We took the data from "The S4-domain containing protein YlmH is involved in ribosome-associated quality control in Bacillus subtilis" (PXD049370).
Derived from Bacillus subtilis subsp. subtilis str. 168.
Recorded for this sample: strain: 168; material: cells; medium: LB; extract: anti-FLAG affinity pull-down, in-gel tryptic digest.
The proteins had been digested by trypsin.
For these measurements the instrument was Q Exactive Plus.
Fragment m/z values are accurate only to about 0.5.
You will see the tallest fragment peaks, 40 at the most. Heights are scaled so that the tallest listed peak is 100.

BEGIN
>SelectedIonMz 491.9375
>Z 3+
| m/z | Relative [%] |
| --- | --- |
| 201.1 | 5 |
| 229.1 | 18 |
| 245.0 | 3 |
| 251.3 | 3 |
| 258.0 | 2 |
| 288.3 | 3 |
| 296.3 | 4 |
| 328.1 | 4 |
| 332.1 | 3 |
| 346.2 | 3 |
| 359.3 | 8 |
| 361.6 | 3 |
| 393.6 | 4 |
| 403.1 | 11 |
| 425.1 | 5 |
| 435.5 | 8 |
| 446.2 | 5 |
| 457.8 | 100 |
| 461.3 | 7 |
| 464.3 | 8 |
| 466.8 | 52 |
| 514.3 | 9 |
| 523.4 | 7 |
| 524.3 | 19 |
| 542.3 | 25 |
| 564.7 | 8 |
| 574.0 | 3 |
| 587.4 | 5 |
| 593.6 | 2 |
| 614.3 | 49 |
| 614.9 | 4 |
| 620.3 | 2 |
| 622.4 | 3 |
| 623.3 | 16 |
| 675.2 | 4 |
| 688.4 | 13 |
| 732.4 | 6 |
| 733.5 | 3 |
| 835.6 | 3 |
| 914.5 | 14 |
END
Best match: VEVTIPM(ox)TDLALR
Reliability: 0.99
Modified residues: oxidation on M7 | Formula: C64H112N16O21S | Calculated monoisotopic mass: 1472.7909 Da | Error: -0.1 ppm | Matched intensity: 78% | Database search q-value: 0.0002 | Protein's organism: Bacillus subtilis | Precursor neutral mass: 1472.791 Da | Stretches of unproven order: V1-E2, D9-L10, L12-R13
Peak annotations:
201.1: a2
229.1: b2
288.3: y2
328.1: b3
359.3: y3
457.8: y8-18^2
466.8: y8^2
514.3: a5 or y9-18^2
523.4: y9^2
524.3: b5-18
542.3: b5
574.0: y10^2
587.4: y5
614.3: y11-18^2
623.3: y11^2
688.4: y6
835.6: y7
914.5: y8-18